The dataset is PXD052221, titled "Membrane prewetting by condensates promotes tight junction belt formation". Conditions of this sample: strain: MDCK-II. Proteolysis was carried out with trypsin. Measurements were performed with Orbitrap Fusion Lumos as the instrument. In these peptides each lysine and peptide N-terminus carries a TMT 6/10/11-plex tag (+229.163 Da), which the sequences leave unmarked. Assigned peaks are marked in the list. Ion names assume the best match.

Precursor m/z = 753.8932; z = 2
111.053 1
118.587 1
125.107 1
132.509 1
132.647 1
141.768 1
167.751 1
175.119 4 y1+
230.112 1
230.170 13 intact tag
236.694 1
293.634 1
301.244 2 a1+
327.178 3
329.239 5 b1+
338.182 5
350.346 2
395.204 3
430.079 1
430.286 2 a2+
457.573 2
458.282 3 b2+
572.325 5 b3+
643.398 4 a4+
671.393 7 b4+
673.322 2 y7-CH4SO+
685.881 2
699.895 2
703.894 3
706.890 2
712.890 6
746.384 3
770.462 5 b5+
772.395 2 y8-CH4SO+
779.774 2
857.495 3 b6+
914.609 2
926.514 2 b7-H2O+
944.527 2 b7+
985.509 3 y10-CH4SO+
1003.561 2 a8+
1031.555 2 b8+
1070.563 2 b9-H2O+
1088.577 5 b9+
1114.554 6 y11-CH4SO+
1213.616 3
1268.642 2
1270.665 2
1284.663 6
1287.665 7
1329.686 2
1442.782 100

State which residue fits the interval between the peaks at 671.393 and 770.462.
The residue matching the gap of 99.069 is valine (V), residue mass 99.068.

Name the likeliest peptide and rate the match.
VENVVSSSGPM(+15.99)R
Estimated probability: 0.99

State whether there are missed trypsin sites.
No missed sites.

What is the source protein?
Laminin subunit beta-3 (LAMB3, A0A8C0SZC7), residues 82 to 93; the same sequence is also encoded elsewhere (other genes: 1).